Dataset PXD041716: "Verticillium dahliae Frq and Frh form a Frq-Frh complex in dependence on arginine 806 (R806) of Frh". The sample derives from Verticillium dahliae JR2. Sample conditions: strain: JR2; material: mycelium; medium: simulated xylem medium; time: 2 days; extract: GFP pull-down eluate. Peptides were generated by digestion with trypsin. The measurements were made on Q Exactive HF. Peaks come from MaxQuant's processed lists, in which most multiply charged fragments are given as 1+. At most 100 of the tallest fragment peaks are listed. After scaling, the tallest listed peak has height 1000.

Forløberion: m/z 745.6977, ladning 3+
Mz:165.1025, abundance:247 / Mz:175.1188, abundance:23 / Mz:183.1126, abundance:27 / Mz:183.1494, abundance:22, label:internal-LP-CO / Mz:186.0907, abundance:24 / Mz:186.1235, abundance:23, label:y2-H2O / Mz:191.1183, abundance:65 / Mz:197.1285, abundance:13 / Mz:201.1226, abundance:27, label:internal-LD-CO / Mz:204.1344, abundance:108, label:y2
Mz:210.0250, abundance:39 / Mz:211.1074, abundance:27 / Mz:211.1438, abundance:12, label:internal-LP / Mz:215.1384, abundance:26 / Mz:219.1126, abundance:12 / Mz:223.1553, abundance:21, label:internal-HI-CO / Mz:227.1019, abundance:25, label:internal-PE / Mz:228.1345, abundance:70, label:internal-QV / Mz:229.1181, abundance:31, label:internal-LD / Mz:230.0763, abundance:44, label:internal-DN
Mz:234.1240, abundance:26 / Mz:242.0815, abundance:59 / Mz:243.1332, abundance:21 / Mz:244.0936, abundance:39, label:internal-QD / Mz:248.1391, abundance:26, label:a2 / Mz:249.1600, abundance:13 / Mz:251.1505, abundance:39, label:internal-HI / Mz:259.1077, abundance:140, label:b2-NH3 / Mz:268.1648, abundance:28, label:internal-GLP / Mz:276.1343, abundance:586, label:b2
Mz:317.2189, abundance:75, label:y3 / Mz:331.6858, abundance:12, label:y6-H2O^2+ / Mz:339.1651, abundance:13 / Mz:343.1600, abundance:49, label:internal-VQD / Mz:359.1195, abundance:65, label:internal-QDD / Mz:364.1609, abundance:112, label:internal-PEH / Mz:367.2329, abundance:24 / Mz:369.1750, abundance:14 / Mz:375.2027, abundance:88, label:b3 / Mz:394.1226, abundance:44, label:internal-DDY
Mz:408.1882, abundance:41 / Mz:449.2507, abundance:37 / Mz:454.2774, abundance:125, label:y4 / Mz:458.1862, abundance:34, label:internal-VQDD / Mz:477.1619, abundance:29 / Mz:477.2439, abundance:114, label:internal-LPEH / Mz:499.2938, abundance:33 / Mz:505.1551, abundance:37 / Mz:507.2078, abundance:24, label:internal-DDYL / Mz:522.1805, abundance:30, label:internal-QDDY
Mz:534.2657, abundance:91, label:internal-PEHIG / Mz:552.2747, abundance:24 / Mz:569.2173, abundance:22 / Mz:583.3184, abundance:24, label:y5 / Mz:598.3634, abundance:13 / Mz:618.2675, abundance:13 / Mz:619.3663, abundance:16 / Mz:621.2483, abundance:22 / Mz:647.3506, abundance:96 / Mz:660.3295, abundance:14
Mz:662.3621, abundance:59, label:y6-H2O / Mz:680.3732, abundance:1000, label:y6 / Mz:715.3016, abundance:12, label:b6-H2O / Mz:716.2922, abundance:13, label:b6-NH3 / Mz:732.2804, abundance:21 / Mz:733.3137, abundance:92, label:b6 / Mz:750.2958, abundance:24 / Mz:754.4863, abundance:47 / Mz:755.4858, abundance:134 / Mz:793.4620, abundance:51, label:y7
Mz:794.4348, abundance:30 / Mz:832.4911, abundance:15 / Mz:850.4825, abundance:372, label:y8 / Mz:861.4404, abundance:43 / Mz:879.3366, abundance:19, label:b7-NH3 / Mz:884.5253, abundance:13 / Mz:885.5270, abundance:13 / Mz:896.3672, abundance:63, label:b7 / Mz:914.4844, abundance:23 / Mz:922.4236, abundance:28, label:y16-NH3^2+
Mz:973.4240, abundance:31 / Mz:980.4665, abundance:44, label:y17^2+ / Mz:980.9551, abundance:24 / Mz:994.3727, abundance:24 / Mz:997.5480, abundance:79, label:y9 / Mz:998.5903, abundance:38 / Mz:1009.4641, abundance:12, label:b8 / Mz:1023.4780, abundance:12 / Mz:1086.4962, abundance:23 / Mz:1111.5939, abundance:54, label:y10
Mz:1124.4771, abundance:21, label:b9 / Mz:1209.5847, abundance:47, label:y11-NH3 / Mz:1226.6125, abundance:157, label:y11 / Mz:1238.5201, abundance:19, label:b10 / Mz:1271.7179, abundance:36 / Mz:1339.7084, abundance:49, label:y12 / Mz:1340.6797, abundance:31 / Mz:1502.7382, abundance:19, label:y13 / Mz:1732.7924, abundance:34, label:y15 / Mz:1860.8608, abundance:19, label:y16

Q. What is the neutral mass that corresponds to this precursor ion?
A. With 1.00728 as the proton mass, (m/z − 1.00728) × 3 = 2234.071 Da.

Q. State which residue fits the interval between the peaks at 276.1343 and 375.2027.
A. The distance between the peaks is 99.0684, which fits the residue mass of valine (V), 99.0684.

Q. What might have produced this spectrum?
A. FQVQDDYLDNFGLPEHIGK, 99%

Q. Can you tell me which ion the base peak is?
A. m/z 680.3732 is due to y6, that is, the last 6 residues (PEHIGK), charge 1+.

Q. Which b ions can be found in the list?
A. b2, b3, b6, b7, b8, b9 and b10.